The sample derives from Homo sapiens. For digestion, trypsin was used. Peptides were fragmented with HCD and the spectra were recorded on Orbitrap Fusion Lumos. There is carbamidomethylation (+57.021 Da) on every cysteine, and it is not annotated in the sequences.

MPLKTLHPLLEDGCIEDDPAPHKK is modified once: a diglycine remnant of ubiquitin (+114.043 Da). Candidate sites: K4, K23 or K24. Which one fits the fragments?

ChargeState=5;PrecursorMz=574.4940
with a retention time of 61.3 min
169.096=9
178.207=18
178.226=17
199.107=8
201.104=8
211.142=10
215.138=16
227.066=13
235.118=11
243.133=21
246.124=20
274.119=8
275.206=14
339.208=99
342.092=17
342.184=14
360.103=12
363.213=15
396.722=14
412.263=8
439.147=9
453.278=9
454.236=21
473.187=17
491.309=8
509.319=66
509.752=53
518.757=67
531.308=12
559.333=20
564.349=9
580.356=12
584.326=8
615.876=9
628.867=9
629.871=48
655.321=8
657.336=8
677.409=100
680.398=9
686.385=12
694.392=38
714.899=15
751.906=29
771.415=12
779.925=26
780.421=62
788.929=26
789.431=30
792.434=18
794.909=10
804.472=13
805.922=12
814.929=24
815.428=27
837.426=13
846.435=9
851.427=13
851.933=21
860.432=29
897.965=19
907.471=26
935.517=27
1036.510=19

What is seen for y6++ at 339.208, y9++ at 518.757 and y6+ at 677.409 fits K4 and does not fit K23. The observation of y6++ at 339.208, y9++ at 518.757 and y6+ at 677.409 is consistent with K4 and inconsistent with K24. Site assignment: K4 (MPLK(+114.04)TLHPLLEDGCIEDDPAPHKK).

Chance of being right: 98%
What each peak is: 169.096 is internal-PA | 201.104 is a2+ | 211.142 is internal-PL | 215.138 is internal-TL | 235.118 is internal-HP | 243.133 is internal-LE | 275.206 is y2+ | 339.208 is y6++ | 342.092 is internal-EDD-H2O | 342.184 is b3+ | 360.103 is internal-EDD | 363.213 is internal-PHK | 396.722 is y7++ | 412.263 is y3+ | 454.236 is y8++ | 473.187 is internal-IEDD | 491.309 is y4-H2O+ | 509.319 is y4+ | 509.752 is y9-H2O++ | 518.757 is y9++ | 531.308 is internal-PAPHK | 580.356 is y5+ | 584.326 is b4+ | 629.871 is b10++ | 655.321 is y11++ | 677.409 is y6+ | 694.392 is b11++ | 751.906 is b12++ | 771.415 is b13-H2O++ | 780.421 is b13++ | 792.434 is y7+ | 804.472 is internal-PLK(+114.04)TLH | 851.427 is b14-H2O++ | 851.933 is b14-H2O++ 13C | 860.432 is b14++ | 907.471 is y8+ | 935.517 is b7+ | 1036.510 is y9+